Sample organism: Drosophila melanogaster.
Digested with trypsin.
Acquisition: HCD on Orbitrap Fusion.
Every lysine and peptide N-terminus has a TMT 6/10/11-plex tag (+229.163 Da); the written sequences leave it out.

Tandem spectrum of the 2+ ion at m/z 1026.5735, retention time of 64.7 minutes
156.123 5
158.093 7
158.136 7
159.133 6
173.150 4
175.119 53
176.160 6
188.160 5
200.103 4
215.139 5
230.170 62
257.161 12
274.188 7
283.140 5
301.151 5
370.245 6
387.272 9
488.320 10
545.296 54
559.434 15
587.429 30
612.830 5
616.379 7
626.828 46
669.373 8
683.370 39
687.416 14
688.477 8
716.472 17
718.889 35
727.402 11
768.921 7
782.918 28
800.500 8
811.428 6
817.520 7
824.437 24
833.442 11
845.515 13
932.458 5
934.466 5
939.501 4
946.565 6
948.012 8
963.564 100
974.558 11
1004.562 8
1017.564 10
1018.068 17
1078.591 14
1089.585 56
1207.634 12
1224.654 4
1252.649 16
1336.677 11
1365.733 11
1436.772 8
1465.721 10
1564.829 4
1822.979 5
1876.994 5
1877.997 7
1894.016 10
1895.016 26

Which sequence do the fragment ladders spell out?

Given a precursor m/z of 1026.5735 and a charge of 2+, the neutral mass equals 2051.132 Da.

y ladder (C-terminus first), start = water + proton (19.018):
y1 175.119: +156.101 = R
y2 274.188: +99.069 = V
y3 387.272: +113.084 = L/I
y4 488.320: +101.048 = T
y5 616.379: +128.059 = Q
y6 687.416: +71.037 = A
y7 800.500: +113.084 = L/I
y8 963.564: +163.064 = Y
y9 1078.591: +115.027 = D
y10 1207.634: +129.043 = E
y11 1336.677: +129.043 = E
y12 1465.721: +129.044 = E
Intact peptide (MH+) less the final y ion: 586.42 = K(+229.16) with the terminal +229.16

b series | from N-terminus | start H+ (1.007):
b1 587.429: +586.422 = K(+229.16) with the terminal +229.16
b2 716.472: +129.043 = E
b3 845.515: +129.043 = E
b4 974.558: +129.043 = E
b5 1089.585: +115.027 = D
b6 1252.649: +163.064 = Y
b7 1365.733: +113.084 = L/I
b8 1436.772: +71.039 = A
b9 1564.829: +128.057 = Q

Answer: the peptide is KEEEDYIAQTLVR, with calculated mass 2051.130 Da. Note that the steps do not separate L from I.

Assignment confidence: 0.99
Annotation: 158.093 = y1-17, 175.119 = y1, 200.103 = internal AQ, 215.139 = internal TL, 230.170 = cleaved tag, 257.161 = y2-17, 274.188 = y2, 283.140 = internal AQT-18, 301.151 = internal AQT, 370.245 = y3-17, 387.272 = y3, 488.320 = y4, 559.434 = a1, 587.429 = b1, 616.379 = y5, 626.828 = b6(2+), 683.370 = b7(2+), 687.416 = y6, 688.477 = a2, 716.472 = b2, 718.889 = b8(2+), 782.918 = b9(2+), 800.500 = y7, 817.520 = a3, 824.437 = b10-18(2+), 833.442 = b10(2+), 845.515 = b3, 946.565 = a4, 963.564 = y8, 974.558 = b4, 1017.564 = precursor-18(2+), 1018.068 = precursor-17(2+), 1078.591 = y9, 1089.585 = b5, 1207.634 = y10, 1224.654 = a6, 1252.649 = b6, 1336.677 = y11, 1365.733 = b7, 1436.772 = b8, 1465.721 = y12, 1564.829 = b9